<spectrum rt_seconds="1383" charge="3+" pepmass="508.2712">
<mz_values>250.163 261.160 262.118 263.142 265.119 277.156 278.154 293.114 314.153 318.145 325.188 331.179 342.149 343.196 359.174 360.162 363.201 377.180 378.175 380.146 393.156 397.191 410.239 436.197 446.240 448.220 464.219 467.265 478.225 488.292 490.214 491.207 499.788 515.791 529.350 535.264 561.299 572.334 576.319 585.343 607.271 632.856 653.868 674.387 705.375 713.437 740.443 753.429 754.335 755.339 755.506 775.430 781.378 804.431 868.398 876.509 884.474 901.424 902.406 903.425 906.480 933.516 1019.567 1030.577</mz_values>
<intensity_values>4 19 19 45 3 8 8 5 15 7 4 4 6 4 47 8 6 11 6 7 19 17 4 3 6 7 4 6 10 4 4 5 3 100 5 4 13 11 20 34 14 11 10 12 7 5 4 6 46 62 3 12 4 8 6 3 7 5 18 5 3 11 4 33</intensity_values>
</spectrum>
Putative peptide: SEYLPGYKPPLMK
Match probability: 99%
PTMs: none | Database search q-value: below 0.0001 | Precursor neutral mass: 1521.792 Da | Order not shown by the fragments: S1-E2, P10-L11, M12-K13
Matched peaks:
515.791 y9^2
585.343 y5
1030.577 y9
933.516 y8
572.334 y10^2
653.868 y11^2
278.154 y2
380.146 b3
318.145 int. PGY
446.240 int. PGYK
467.265 y8^2
713.437 y6
488.292 y4
876.509 y7

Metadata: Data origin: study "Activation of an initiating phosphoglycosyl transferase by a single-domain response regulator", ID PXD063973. Sample species: Myxococcus xanthus DK 1622. The peptides result from digestion with trypsin. How were the spectra acquired? On Orbitrap Exploris 480, using HCD.